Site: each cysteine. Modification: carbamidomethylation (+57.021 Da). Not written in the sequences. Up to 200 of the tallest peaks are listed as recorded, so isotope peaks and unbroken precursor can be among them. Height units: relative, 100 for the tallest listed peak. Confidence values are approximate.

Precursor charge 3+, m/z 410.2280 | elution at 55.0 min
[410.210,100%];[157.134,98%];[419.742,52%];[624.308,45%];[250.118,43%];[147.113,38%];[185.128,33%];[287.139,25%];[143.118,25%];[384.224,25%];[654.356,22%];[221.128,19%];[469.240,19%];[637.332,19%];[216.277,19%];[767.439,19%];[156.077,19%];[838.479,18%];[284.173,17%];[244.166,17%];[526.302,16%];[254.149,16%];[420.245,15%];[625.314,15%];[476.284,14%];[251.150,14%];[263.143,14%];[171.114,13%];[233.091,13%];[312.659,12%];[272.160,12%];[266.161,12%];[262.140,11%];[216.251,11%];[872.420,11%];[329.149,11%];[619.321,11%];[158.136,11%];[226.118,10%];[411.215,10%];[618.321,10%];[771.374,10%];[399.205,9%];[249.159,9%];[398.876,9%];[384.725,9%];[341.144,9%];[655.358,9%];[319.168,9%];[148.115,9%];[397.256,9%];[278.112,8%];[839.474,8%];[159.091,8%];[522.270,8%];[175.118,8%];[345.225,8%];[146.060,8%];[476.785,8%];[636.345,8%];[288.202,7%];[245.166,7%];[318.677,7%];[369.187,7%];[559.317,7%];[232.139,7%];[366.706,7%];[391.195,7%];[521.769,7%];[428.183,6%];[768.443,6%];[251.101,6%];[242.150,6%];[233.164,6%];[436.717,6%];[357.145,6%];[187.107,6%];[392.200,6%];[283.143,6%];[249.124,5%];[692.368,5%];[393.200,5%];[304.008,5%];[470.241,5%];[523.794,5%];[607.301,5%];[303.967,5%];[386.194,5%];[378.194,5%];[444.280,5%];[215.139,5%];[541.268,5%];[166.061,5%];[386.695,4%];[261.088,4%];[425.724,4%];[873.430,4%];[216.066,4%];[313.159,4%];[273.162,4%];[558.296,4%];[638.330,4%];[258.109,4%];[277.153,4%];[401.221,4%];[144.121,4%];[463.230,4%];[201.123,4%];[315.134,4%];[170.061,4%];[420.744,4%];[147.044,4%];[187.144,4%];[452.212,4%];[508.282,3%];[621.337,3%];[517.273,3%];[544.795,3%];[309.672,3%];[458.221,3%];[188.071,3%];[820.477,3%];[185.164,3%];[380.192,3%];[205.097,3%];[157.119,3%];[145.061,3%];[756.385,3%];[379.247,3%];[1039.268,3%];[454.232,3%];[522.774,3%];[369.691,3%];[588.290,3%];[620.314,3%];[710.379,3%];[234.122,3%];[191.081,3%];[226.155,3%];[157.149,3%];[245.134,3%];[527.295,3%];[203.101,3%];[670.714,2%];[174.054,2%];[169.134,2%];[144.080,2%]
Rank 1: NYLALQELHK, probability 0.99
Monoisotopic mass: 1227.6612 Da
Mass error: +0.8 ppm
Intensity explained: 29%
Bonds covered: 8 of 9
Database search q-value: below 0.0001
From protein: Probable glutathione peroxidase 8 (GPX8, Q2NL01)
Location: 85-94
Taxon: Bos taurus
Precursor neutral mass: 1227.662 Da
Annotated peaks: 147.11 [y1], 284.17 [y2], 397.26 [y3], 526.30 [y4], 654.36 [y5], 767.44 [y6], 384.22 [y6(2+)], 838.48 [y7], 419.74 [y7(2+)], 476.28 [y8(2+)], 278.11 [b2], 391.20 [b3], 266.16 [y2-18], 379.25 [y3-18], 508.28 [y4-18], 636.35 [y5-18], 637.33 [y5-17], 318.68 [y5-18(2+)], 319.17 [y5-17(2+)], 820.48 [y7-18], 261.09 [b2-17], 558.30 [b5-17], 250.12 [a2], 380.19 [int ELH], 148.12 [y1 iso1], 384.73 [y6(2+) iso1], 420.25 [y7(2+) iso1], 420.74 [y7(2+) iso2], 476.79 [y8(2+) iso1], 638.33 [y5-17 iso1], 655.36 [y5 iso1], 768.44 [y6 iso1]
Apparently also in the isolation window: AIGITFPQDKH [z=3] - 156.08 [y1], 185.13 [b2], 242.15 [b3], 624.31 [y5], 771.37 [y6], 872.42 [y7]

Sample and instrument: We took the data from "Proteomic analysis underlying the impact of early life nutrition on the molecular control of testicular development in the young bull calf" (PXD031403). Derived from Bos taurus. Testis tissue homogenized, digested with PreOmics iST kit; label-free DDA on Q Exactive HF-X with M-Class UPLC, C18 column, 85 min gradient. Recorded for this sample: material: testes parenchyma. The proteins underwent trypsin digestion. Which fragmentation method? HCD.